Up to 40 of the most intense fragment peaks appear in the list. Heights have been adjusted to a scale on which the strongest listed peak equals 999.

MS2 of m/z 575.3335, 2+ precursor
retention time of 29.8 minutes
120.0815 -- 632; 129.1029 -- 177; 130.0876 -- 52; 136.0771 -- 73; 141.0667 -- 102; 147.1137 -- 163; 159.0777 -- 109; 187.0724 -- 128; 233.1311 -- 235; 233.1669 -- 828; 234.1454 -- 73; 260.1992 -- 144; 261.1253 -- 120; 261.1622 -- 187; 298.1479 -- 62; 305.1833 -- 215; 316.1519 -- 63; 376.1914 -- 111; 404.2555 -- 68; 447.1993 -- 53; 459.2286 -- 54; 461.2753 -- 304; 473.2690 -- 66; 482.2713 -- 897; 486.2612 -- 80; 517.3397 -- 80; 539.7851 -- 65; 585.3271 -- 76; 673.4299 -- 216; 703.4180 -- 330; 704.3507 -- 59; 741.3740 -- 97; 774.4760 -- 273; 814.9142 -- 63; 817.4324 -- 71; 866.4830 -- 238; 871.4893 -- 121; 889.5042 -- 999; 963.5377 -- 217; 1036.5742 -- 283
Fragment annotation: 147.1137 y_1 +K | 234.1454 y_2 +S | 305.1833 y_3 +A | 404.2555 y_4 +V | 461.2753 y_5 +G | 673.4299 y_7 +VL | 774.4760 y_8 +T | 889.5042 y_9 +D | 1036.5742 y_10 +F | 261.1622 b_2 +LF | 376.1914 b_3 +D | 129.1029 y_1-H2O | 130.0876 y_1-NH3 | 871.4893 y_9-H2O | 459.2286 b_4-H2O | 233.1669 a_2 | 141.0667 int AS-H2O | 159.0777 int AS | 316.1519 int DTV | 120.0815 Imm-F
Peptide call: LFDTVLGVASK
Assignment confidence: confident, 99%
Modifications: none | Formula: C53H88N12O16 | Error: +7.2 ppm | Intensity explained: 61% | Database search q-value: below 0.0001 | Protein match: Glycolate oxidase iron-sulfur subunit (C3Y92_09505, A0A4P6HKI9) | Position in protein: 122-132 | Order not fixed by the main ion series: V5-L6

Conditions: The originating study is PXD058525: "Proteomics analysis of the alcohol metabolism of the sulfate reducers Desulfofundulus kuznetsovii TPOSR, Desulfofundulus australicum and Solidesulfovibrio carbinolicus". Sample details: material: cells; genotype: wild type; treatment: electron donor: ethanol; dose: 20 mM; medium: sulfate basal medium with cobalt and vitamin B12; time: mid-exponential phase. Protein cleavage by trypsin. The instrument in this experiment was Orbitrap Exploris 480; ions were fragmented by HCD.